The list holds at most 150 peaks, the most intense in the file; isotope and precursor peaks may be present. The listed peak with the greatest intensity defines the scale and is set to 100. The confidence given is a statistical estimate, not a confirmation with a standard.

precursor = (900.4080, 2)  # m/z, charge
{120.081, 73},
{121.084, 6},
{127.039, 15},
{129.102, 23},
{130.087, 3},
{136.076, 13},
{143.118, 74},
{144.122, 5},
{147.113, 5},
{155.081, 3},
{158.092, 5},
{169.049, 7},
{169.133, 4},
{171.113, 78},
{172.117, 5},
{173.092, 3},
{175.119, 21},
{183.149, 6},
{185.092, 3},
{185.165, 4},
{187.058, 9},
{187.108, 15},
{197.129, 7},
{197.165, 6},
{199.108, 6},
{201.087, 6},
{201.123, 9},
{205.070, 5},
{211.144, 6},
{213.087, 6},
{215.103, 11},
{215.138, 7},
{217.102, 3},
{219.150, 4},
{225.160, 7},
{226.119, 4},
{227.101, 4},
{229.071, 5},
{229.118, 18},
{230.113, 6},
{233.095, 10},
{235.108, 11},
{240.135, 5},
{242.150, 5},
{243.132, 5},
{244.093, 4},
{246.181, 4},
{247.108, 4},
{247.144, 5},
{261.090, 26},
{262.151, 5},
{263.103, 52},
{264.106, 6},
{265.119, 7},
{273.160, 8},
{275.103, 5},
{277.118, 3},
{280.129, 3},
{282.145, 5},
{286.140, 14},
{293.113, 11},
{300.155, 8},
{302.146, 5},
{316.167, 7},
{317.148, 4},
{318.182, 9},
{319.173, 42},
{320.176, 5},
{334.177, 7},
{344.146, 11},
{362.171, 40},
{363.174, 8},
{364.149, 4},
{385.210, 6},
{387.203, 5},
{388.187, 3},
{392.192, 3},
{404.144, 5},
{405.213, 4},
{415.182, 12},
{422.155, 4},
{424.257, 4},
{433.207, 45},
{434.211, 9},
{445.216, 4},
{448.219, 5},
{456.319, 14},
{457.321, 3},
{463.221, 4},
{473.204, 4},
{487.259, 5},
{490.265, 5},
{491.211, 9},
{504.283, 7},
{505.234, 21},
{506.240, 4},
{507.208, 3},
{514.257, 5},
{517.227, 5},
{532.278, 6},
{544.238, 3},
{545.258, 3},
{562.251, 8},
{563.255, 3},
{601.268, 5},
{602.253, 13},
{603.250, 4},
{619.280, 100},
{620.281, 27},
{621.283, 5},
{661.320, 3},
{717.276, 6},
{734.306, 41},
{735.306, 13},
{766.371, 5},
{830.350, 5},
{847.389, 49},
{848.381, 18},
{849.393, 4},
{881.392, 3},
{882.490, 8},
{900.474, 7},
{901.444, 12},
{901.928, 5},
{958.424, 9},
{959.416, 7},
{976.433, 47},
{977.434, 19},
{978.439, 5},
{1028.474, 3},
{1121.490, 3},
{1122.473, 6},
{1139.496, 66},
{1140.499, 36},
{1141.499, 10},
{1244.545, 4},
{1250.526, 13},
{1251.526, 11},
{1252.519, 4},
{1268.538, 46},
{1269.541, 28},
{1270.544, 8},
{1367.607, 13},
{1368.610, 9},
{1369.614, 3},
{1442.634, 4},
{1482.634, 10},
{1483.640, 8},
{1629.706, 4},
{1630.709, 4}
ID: AVFDVEYELDNGEGSR
Confidence: 99%
Mods: none | Molecular formula: C77H114N20O30 | Monoisotopic mass: 1798.8010 Da | Error: +0.3 ppm | Share of listed intensity explained: 74% | Bond coverage: 14 of 15 | Observed mass: 1798.801 Da | Peptide ends: one end was not made by the enzyme
Fragment assignments:
175.119 → y1
262.151 → y2
319.173 → y3
448.219 → y4
505.234 → y5
619.280 → y6
734.306 → y7
847.389 → y8
976.433 → y9
1139.496 → y10
1268.538 → y11
1367.607 → y12
1482.634 → y13
1629.706 → y14
171.113 → b2
318.182 → b3
433.207 → b4
532.278 → b5
661.320 → b6
158.092 → y1-NH3
302.146 → y3-NH3
601.268 → y6-H2O
602.253 → y6-NH3
717.276 → y7-NH3
958.424 → y9-H2O
1121.490 → y10-H2O
1122.473 → y10-NH3
1250.526 → y11-H2O
143.118 → a2
405.213 → a4
504.283 → a5
187.108 → internal DV-CO
201.123 → internal VE-CO
215.103 → internal DV
215.138 → internal EL-CO
219.150 → internal VF-CO
229.118 → internal VE
235.108 → internal FD-CO
243.132 → internal EL
244.093 → internal GEG
247.144 → internal VF
263.103 → internal FD
265.119 → internal EY-CO
275.103 → internal EY-H2O
293.113 → internal EY
344.146 → internal DVE
362.171 → internal VFD
404.144 → internal EYE-H2O
422.155 → internal EYE
491.211 → internal FDVE
507.208 → internal DVEY
120.081 → immonium F
136.076 → immonium Y
121.084 → immonium F M+1
144.122 → a2 M+1
172.117 → b2 M+1
264.106 → internal FD M+1
320.176 → y3 M+1
363.174 → internal VFD M+1
434.211 → b4 M+1
506.240 → y5 M+1
603.250 → y6-NH3 M+1
620.281 → y6 M+1
621.283 → y6 M+2
735.306 → y7 M+1
977.434 → y9 M+1
978.439 → y9 M+2
1140.499 → y10 M+1
1141.499 → y10 M+2
1251.526 → y11-H2O M+1
1252.519 → y11-H2O M+2
1269.541 → y11 M+1
1270.544 → y11 M+2
1368.610 → y12 M+1
1369.614 → y12 M+2
1483.640 → y13 M+1
1630.709 → y14 M+1

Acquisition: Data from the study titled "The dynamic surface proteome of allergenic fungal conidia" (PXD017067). The enzyme used for digestion was trypsin. Source instrument: Q Exactive.